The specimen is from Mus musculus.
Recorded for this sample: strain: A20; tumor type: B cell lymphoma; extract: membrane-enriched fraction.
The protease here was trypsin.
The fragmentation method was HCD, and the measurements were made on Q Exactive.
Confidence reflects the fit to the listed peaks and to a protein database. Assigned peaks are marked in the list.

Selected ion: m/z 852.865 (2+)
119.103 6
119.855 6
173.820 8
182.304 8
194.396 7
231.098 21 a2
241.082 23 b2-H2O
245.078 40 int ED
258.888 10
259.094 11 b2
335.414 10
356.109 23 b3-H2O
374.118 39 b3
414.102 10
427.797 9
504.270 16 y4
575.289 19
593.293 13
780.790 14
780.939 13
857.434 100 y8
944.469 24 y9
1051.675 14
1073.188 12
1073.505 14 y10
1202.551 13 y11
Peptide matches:
1. EEDEEESPGQAKDEL, 0.99
Molecular formula: C68H105N17O34
Matched intensity: 67%
Cleavages seen: 7 of 14
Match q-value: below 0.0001
Protein's organism: Mus musculus